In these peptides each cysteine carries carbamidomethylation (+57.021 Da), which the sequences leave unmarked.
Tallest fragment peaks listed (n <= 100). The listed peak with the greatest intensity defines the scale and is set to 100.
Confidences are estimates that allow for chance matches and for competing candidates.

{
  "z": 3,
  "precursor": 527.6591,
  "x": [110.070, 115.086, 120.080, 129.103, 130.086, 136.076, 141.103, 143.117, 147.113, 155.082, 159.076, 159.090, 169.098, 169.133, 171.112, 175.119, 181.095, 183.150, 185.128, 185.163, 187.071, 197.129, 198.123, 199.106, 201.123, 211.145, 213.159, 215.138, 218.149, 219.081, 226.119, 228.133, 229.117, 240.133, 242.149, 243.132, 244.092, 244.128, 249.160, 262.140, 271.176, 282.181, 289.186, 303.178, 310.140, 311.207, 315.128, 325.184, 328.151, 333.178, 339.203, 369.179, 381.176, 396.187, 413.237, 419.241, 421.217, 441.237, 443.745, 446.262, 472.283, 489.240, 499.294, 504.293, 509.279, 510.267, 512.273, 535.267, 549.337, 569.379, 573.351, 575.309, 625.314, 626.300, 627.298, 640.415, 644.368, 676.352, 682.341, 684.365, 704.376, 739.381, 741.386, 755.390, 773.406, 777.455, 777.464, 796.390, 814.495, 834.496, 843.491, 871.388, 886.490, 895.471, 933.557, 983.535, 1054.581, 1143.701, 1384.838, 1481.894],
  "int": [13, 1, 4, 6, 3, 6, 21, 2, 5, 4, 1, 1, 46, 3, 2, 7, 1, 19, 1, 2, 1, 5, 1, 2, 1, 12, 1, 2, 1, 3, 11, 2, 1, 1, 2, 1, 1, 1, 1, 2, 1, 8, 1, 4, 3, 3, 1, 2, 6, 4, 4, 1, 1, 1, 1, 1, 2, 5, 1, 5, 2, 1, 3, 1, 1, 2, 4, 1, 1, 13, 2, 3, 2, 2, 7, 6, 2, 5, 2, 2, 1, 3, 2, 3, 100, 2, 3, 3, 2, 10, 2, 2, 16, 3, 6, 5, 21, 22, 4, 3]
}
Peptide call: VPGALPLVGHAPALIR
Confidence in the match: high, 99%
Not ruled out: -
PTMs: none
Mass error: -0.5 ppm
Explained intensity: 18%
Cleavages seen: 9 of 15
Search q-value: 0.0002
Protein: Pentalenene oxygenase (ptlI1, A0ABY3YRS5)
Residues: 17-32
Taxon: Streptomyces rimosus
Peak labels: 110.070 -> imm H, 169.133 -> a2, 175.119 -> y1, 197.129 -> b2, 271.176 -> y2-17, 325.184 -> b4, 569.379 -> y5, 640.415 -> y6, 834.496 -> y8, 933.557 -> y9, 1143.701 -> y11, 1384.838 -> y14, 1481.894 -> y15

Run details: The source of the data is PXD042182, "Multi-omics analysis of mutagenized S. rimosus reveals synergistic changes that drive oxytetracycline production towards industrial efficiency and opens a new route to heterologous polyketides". Sample from Streptomyces rimosus subsp. rimosus. Recorded for this sample: material: cells. Protein digestion was performed with trypsin. Data acquired on Q Exactive HF. Charge deconvolution was applied to those fragments whose charge was readable.